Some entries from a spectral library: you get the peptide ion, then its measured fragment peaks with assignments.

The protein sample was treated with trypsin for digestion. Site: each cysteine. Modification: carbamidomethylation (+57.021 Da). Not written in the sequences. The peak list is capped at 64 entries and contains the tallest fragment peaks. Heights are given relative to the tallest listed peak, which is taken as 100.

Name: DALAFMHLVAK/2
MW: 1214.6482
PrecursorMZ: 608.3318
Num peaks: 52
84.044 7
84.081 17 imm K-NH3
86.096 100 imm L/I
87.044 2
89.060 6
91.054 1
101.071 6
102.055 3
110.071 13 imm H
120.080 13 imm F
129.102 14 y1-H2O
130.086 6 y1-NH3
133.086 3
136.076 16
140.009 1
143.118 2
147.113 11 y1
155.082 1
157.133 6
159.077 9 a2
159.090 2
161.074 2
185.166 2
187.071 18 b2
199.181 5
201.123 3 y2-NH3
218.149 5 y2
226.118 2
227.174 3
229.118 2
251.150 2 HL internal
272.162 2 a3
274.158 6
284.196 1 LVA internal
300.155 7 b3
303.779 1
314.099 1
314.717 2
317.216 2 y3
350.216 2 HLV internal
416.176 2 FMH internal
568.374 2
600.296 7
698.395 6 y6
699.380 2
803.467 2
845.458 2 y7
846.467 3
913.580 2
916.504 6 y8
960.722 2
989.375 2
Confidence: 99%

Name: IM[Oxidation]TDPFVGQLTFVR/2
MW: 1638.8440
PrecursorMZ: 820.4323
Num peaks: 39
116.246 1
120.081 6 imm F
129.102 2
134.895 2
136.076 4
138.037 2
143.118 2
147.113 2
169.133 5
175.119 11 y1
180.102 59
186.088 3 GQ internal
197.129 5 b2-CH4SO
198.534 3
207.113 2
215.140 4 LT internal
217.134 5 PF-CO internal
224.257 2
244.099 5
245.129 6 PF internal
249.091 6 M[Oxidation]T internal
249.490 3
261.127 42 b2
299.170 4 GQL internal
346.107 4 M[Oxidation]TD-H2O internal
362.173 5 b3
364.115 13 M[Oxidation]TD internal
413.203 5 b4-CH4SO
421.253 3 y3
459.190 4 b4-H2O
477.201 10 b4
522.300 5 y4
635.388 4 y5
919.533 15 y8
1003.523 4
1066.612 5 y9
1163.657 100 y10
1278.680 12 y11
1379.733 25 y12
Confidence: 99%

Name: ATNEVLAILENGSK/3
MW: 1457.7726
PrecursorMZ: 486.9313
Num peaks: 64
102.055 5 imm E
110.060 6
110.071 4
120.081 13
129.102 18 y1-H2O
130.086 3 y1-NH3
145.097 16 a2
147.113 12 y1
157.133 19 LA-CO internal
172.072 4 NG internal
173.092 14 b2
185.129 11 LA internal
199.180 14
201.123 3
215.139 10 LE-CO internal
216.098 14 TN internal
216.135 4 y2-H2O
226.082 13 NE-H2O internal
234.145 5 y2
243.134 5 LE internal
244.092 31 NE internal
259.104 3 NGS internal
284.198 3 VLA internal
291.165 18 y3
325.150 5 NEV-H2O internal
343.161 18 NEV internal
345.140 12 TNE internal
370.174 3
371.158 3
388.182 15 y4-NH3
389.190 3 y4-NH3 M+1
405.210 42 y4
409.172 3
416.176 27 b4
427.186 4
452.212 4
470.222 5
480.213 4
498.232 9
499.215 4
515.246 17 b5
516.242 27 y5-H2O
517.235 5
534.252 64 y5
536.251 3
586.281 5
610.315 3 b6-H2O
611.310 10 b6-NH3
612.304 4 b6-NH3 M+1
628.325 4 b6
629.107 4
629.330 5 y6-H2O
630.311 4 y6-NH3
647.335 100 y6
681.354 5 b7-H2O
682.345 12 b7-NH3
683.339 4 b7-NH3 M+1
686.133 3
699.367 13 b7
760.418 26 y7
831.461 22 y8
944.531 4 y9
1088.332 3
1367.408 3
Confidence: 99%